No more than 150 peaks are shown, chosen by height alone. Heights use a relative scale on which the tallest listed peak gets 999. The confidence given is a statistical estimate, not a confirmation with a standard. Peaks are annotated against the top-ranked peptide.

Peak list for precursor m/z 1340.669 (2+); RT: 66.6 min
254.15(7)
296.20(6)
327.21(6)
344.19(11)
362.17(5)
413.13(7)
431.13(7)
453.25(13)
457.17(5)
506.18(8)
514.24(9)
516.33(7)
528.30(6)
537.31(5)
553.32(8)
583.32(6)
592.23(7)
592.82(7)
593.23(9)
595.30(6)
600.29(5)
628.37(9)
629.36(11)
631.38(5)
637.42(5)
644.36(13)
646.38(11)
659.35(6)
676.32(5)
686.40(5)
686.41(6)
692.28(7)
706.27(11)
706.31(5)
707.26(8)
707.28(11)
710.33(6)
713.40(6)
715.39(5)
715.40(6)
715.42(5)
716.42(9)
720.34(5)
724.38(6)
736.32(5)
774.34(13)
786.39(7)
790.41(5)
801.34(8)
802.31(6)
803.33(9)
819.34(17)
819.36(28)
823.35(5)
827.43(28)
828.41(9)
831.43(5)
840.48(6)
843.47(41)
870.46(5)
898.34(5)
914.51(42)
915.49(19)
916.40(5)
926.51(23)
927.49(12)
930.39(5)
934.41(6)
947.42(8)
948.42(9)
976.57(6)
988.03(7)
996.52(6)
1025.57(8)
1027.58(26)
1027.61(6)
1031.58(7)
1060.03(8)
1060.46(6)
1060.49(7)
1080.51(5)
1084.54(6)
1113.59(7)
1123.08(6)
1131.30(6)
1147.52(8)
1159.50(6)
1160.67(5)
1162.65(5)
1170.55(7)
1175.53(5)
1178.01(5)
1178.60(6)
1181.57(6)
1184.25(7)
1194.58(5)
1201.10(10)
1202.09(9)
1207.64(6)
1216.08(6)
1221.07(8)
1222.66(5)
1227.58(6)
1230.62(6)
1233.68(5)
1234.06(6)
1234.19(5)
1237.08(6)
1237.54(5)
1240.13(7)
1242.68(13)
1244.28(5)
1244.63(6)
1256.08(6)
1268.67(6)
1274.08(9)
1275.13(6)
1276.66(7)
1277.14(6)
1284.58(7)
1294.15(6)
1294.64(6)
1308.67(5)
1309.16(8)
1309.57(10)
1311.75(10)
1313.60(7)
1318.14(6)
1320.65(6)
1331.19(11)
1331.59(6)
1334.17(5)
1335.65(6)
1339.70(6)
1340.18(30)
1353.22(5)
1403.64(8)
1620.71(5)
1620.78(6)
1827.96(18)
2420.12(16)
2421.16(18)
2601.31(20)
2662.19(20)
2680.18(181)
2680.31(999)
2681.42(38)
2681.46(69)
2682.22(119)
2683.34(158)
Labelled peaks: 644.36 y5, 715.40 y6 +A, 843.47 y7 +Q, 914.51 y8 +A, 1027.58 y9 +L, 988.03 y17++, 362.17 b3 +LM(+15.99)T, 706.27 b6 +DND, 819.36 b7 +I, 947.42 b8 +Q, 1060.49 b9 +L, 1175.53 b10 +D, 1202.09 y21-NH3++, 1275.13 y22-H2O++, 801.34 b7-H2O, 930.39 b8-NH3, 1147.52 a10, 2680.31 prec
Peptide: LM(+15.99)TDNDIQLDYTDVLAQAEQLVR
Estimated probability: 0.90
Other contenders: none found
Modifications: oxidation on M2 | Elemental formula: C114H186N30O42S | Calculated monoisotopic mass: 2679.3062 Da | Bond coverage: 11 of 22 | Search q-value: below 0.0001 | Species: Chryseobacterium nematophagum

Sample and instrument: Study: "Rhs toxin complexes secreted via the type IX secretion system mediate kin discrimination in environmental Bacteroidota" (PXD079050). Origin (species): Chryseobacterium nematophagum. The sample: material: culture supernatant (secreted proteins); time: overnight culture; extract: TCA precipitation. The proteins underwent trypsin digestion. Acquisition instrument: timsTOF HT.